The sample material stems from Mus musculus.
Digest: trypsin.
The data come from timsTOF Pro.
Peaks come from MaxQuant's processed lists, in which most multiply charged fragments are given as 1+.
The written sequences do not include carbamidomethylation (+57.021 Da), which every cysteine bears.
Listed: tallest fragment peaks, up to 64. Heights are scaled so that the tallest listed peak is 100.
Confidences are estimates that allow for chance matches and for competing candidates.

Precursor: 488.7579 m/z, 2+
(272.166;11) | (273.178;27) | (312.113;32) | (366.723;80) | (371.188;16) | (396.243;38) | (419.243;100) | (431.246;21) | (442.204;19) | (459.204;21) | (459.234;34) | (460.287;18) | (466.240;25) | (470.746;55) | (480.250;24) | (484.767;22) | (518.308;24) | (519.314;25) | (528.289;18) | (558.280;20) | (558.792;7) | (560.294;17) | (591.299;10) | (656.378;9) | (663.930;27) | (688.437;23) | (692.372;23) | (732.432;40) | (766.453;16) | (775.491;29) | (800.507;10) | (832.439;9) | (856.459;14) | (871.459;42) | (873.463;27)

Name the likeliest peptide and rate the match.
#1 DEK(hib)VFPR - probable, 90%

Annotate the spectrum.
- y3, 419.243
- y5²⁺, 366.723
- y5, 732.432
- y4, 518.308
- precursor-NH3²⁺, 480.250
- y6²⁺, 431.246
- b3, 459.204
- b4, 558.280

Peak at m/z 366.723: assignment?
The peak at m/z 366.723 belongs to y5²⁺, i.e. the last 5 residues (KVFPR), charge 2+.

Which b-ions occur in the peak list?
b3 and b4.

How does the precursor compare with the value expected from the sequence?
Compared with the calculated m/z (488.7585), the error amounts to -1.3 ppm.